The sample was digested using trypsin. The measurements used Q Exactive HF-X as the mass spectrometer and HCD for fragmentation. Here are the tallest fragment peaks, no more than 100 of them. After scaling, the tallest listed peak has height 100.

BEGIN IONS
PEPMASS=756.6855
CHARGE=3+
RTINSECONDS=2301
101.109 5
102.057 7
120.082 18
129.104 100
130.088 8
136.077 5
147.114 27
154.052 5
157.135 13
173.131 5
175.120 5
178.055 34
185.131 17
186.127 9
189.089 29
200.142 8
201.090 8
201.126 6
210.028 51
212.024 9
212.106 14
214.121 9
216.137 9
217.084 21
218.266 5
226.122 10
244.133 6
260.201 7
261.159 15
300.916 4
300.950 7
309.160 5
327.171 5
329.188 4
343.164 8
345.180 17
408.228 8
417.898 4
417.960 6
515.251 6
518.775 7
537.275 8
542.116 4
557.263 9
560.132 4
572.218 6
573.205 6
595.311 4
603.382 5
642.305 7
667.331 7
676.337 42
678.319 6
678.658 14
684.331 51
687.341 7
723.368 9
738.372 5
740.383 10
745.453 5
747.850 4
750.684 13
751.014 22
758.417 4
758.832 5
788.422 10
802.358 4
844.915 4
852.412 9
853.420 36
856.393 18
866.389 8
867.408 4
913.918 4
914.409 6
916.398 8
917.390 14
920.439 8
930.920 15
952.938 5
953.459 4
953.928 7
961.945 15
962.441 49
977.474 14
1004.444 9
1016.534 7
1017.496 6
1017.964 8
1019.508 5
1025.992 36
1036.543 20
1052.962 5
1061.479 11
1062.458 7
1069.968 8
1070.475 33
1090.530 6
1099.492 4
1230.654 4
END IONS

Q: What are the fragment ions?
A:
m/z 147.11: y1 +K
m/z 261.16: y2 +N
m/z 408.23: y3 +F
m/z 537.28: y4 +E
m/z 676.34: y11²⁺
m/z 856.39: y14²⁺ +MND
m/z 962.44: y16²⁺ +PN(deam)
m/z 1070.48: y18²⁺ +SE
m/z 216.14: b2 +KS
m/z 345.18: b3 +E
m/z 557.26: b5 +PN(deam)
m/z 802.36: b7 +MN
m/z 866.39: b15²⁺
m/z 930.92: b16²⁺ +E
m/z 1004.44: b17²⁺ +F
m/z 1061.48: b18²⁺ +N
m/z 129.10: y1-H2O
m/z 130.09: y1-NH3
m/z 244.13: y2-NH3
m/z 920.44: y8-NH3
m/z 667.33: y11-H2O²⁺
m/z 953.93: y16-NH3²⁺
m/z 327.17: b3-H2O
m/z 1052.96: b18-NH3²⁺
m/z 101.11: a1
m/z 750.68: p-H2O³⁺
m/z 751.01: p-NH3³⁺
m/z 573.21: internal PN(deam)MND
m/z 102.06: Imm-E
m/z 120.08: Imm-F

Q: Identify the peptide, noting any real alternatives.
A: KSEPN(deam)MNDERELSAEEFNK (0.98)